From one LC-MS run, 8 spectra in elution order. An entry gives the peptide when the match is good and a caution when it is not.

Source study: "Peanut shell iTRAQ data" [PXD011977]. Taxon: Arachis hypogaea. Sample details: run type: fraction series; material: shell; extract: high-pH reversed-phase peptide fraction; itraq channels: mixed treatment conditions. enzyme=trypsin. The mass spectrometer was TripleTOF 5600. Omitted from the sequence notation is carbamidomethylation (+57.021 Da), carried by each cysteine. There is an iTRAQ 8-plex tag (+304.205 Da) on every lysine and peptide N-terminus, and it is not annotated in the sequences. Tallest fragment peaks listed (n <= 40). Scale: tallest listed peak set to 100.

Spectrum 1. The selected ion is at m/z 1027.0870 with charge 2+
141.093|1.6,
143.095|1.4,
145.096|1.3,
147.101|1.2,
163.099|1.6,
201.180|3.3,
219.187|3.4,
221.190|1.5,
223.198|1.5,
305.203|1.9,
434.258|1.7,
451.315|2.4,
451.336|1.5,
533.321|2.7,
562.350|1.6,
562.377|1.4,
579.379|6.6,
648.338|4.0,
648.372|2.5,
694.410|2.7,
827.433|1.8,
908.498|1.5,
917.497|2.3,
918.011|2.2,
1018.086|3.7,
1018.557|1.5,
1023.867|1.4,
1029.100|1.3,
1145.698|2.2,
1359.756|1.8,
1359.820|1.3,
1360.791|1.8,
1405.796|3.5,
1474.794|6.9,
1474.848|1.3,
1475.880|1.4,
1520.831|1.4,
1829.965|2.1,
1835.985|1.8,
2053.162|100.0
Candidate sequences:
- IN[Deamidated]DIRVEVDDQK - very likely
Bonds covered: 6 of 11
Marked peaks: 451.315 is y1, 533.321 is b2, 562.350 is y2-NH3, 579.379 is y2, 648.338 is b3, 694.410 is y3, 908.498 is y5, 1018.086 is parent-H2O++, 1018.557 is parent-NH3++, 1359.756 is b9, 1405.796 is y9, 1474.794 is b10, 1520.831 is y10

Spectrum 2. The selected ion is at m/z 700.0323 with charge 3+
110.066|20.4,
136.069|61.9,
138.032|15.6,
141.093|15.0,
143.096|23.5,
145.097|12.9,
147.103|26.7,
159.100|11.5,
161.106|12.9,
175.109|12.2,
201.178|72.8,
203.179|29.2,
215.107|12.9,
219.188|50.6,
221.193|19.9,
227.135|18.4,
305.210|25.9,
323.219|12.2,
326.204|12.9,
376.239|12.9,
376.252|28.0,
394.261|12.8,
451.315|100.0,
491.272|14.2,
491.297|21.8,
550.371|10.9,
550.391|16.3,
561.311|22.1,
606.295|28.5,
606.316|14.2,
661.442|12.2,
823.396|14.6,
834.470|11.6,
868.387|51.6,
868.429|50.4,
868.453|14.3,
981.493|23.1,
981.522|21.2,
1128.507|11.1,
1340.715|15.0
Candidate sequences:
- AN[Deamidated]DFDLM[Oxidation]YEQVK - near certain
Bonds covered: 8 of 11
Source protein: Phosphoribulokinase (Ahy_Scaffold1g107368, A0A444WVJ5)
Marked peaks: 305.210 is cleaved tag, 376.252 is b1, 451.315 is y1, 491.272 is b2, 550.391 is y2, 606.295 is b3, 868.387 is b5, 981.493 is b6, 1128.507 is b7

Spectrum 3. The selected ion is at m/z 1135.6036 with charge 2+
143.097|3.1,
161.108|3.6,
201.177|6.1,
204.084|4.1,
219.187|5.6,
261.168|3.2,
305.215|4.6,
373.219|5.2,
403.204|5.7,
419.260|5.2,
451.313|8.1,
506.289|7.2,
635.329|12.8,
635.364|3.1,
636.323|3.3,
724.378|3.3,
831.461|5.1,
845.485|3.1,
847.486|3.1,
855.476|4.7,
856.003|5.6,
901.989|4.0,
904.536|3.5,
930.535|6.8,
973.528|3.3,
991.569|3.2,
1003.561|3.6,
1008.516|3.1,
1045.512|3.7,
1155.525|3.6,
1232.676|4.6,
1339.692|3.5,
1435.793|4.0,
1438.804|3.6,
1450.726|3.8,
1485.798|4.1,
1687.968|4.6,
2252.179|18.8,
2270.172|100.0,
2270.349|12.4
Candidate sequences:
- NSEPVVALSTGWYNQGSR as its M+1 isotope - very likely
Bonds covered: 6 of 17
Marked peaks: 305.215 is cleaved tag, 419.260 is b1, 506.289 is b2, 635.329 is b3, 831.461 is b5, 930.535 is b6, 1155.525 is y10

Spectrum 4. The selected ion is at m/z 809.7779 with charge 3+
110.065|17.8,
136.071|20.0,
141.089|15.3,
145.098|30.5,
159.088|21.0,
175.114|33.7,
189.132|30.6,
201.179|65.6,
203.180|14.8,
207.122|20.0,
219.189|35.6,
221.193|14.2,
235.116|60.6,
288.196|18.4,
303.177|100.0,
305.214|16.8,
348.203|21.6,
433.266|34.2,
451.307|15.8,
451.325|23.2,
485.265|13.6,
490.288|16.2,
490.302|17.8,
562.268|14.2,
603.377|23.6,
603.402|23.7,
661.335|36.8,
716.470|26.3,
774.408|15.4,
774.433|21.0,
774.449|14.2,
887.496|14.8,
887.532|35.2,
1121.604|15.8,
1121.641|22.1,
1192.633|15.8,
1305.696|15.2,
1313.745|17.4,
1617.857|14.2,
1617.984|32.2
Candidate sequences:
- QGLLCGSDGLPHLIVSGDQR as its M+1 isotope - near certain
Bonds covered: 10 of 19
Marked peaks: 303.177 is y2, 305.214 is cleaved tag, 348.203 is int(LPH), 433.266 is b1, 490.288 is b2, 562.268 is y5, 603.377 is b3, 661.335 is y6, 716.470 is b4, 774.408 is y7, 887.496 is y8, 1121.604 is y10, 1305.696 is b10

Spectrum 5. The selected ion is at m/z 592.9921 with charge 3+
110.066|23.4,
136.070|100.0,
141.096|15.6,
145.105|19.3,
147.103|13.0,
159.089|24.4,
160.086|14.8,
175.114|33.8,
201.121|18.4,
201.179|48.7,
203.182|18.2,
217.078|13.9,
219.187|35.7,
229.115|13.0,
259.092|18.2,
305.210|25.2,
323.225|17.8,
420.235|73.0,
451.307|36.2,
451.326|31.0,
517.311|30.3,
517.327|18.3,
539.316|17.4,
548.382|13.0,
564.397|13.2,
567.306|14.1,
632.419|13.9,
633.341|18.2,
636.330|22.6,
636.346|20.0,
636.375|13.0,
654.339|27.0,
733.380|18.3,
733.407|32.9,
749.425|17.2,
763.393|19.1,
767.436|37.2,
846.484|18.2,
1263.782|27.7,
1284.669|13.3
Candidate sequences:
- DFSLYLTDLQTR as its M+1 isotope - near certain
Bonds covered: 7 of 11
Marked peaks: 305.210 is cleaved tag, 420.235 is b1, 517.311 is y4, 539.316 is a2, 567.306 is b2, 636.330 is b3-H2O, 654.339 is b3, 733.380 is y6, 749.425 is b4-H2O, 767.436 is b4, 846.484 is y7

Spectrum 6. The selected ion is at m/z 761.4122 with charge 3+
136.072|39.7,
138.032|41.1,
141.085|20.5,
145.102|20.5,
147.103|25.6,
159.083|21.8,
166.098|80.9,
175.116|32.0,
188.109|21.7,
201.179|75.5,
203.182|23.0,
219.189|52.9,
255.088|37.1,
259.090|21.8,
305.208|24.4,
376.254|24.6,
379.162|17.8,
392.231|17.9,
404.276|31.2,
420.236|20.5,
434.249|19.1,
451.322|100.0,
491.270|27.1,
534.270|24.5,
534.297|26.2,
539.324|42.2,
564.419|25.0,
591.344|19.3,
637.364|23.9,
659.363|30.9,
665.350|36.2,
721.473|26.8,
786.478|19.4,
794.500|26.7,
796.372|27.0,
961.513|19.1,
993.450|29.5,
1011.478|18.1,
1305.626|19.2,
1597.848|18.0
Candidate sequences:
- SFPLVFPETWNQENLR as its M+1 isotope - long shot
Marked peaks: 175.116 is y1

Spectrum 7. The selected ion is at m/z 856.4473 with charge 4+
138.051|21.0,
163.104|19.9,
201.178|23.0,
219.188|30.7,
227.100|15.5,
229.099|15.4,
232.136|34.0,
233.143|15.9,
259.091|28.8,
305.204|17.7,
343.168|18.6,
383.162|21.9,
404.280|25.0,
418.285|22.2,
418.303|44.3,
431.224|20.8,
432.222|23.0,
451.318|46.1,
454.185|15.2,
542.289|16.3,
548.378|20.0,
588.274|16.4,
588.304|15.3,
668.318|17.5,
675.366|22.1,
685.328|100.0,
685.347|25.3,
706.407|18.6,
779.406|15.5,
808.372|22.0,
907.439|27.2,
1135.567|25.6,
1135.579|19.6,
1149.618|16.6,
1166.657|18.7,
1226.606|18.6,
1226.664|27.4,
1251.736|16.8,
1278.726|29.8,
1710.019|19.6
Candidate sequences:
- ISSNNSNNVGDGLAFFIAAPETTIPPGSN[Deamidated]GR - toss-up
Marked peaks: 343.168 is y7++, 588.274 is y6, 685.328 is y7, 706.407 is b4, 1135.567 is b8, 1135.579 is y23-H2O++, 1226.606 is y12

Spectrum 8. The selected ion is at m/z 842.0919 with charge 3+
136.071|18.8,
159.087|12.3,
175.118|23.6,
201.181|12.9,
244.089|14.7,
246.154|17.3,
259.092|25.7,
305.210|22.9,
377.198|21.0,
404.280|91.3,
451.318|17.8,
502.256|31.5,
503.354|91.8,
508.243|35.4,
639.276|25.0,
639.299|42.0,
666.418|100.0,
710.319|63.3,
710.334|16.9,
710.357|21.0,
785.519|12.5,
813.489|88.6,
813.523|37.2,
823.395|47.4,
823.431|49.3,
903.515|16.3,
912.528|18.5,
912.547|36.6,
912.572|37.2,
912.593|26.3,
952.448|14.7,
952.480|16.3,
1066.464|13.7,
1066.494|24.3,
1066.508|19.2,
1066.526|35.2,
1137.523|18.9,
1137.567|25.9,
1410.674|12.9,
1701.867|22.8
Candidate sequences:
- VVYFVNSGSEANELAMMMAR as its M+1 isotope - likely
- VVYFVN[Deamidated]SGSEANELAMMMAR - long shot
A deamidated peptide is hard to tell from a heavier isotope of the unmodified one.
Marked peaks under the best match: 175.118 is y1, 246.154 is y2, 377.198 is y3, 404.280 is b1, 503.354 is b2, 508.243 is y4, 639.276 is y5, 666.418 is b3, 710.319 is y6, 813.489 is b4, 823.395 is y7, 912.547 is b5, 952.448 is y8, 1066.494 is y9, 1137.523 is y10